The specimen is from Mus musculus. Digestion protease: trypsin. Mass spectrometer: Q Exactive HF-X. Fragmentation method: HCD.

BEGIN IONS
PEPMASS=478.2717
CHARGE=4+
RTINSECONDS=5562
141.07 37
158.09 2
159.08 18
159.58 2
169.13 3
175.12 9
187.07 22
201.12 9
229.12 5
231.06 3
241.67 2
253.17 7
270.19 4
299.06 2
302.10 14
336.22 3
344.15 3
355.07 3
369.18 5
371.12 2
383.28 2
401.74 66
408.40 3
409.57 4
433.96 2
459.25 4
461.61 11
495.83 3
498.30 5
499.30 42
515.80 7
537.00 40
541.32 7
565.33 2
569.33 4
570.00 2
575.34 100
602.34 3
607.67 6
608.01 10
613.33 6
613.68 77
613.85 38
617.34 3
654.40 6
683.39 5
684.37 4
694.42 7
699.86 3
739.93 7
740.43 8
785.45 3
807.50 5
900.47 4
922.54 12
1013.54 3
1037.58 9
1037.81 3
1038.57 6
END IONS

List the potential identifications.
ADDLLRPVLDMLRGVAR
Reliability: 0.99
Other possibilities: n/a

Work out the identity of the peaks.
575.34  y15+++
613.68  y16+++
401.74  y7++
499.30  y13+++
537.00  y14+++
613.85  y11++
187.07  b2
159.08  a2
302.10  b3
461.61  y12+++
175.12  y1
201.12  internal-DL-CO
515.80  y9++
541.32  y5-NH3
654.40  y6-NH3
683.39  y12-NH3++
498.30  internal-DLLR
229.12  internal-DL
459.25  y8++
900.47  y8-NH3
409.57  y11+++
684.37  b6
270.19  internal-LR
231.06  internal-DD
344.15  internal-DDL
336.22  y6++
785.45  y7-NH3
158.09  y1-NH3
565.33  y10++
383.28  internal-LLR

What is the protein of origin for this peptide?
A-kinase anchoring protein 17A (Akap17a, A0AAA9WW07), residues 526 to 542.

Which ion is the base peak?
The ion y15+++ gives the peak at m/z 575.34; it corresponds to the last 15 residues (DLLRPVLDMLRGVAR), charge 3+.